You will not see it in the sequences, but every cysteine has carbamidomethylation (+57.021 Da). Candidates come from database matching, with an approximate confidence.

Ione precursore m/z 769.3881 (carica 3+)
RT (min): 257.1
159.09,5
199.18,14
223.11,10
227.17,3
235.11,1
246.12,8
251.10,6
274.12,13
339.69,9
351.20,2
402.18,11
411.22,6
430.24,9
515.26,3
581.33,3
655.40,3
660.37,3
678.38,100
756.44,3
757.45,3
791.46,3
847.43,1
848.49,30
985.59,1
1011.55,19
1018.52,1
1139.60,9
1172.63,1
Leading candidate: SWQLGYGLDFGAYGIPGLTYK (99%)
Mods: none
Theoretical neutral mass: 2305.1419 Da
Bond coverage: 10 of 20
From protein: Outer-membrane porin D (oprQ, Q88R66)
Order not shown by the fragments: S1-W2, G5-F10, G11-A12, G17-L18, T19-K21
Peaks accounted for: {"y_3": 411.22, "y_5": 581.33, "y_6": 678.38, "y_6^2": 339.69, "y_7": 791.46, "y_8": 848.49, "y_9": 1011.55, "y_11": 1139.60, "b_2": 274.12, "b_3": 402.18, "b_4": 515.26, "y_6-H2O": 660.37, "a_2": 246.12, "internal AY": 235.11, "Imm-W": 159.09}

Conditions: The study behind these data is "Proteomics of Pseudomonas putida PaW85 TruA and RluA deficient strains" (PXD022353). The origin of the sample is Pseudomonas putida KT2440. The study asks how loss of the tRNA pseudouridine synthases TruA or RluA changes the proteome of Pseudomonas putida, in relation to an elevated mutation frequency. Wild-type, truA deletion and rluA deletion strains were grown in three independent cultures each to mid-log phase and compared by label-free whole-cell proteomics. The sample: strain: PaW85 (KT2440 isogenic); material: whole cells; genotype: wild type; medium: M9 glucose + casamino acids; time: mid-log phase. enzyme=trypsin. Instrument used: LTQ Orbitrap XL.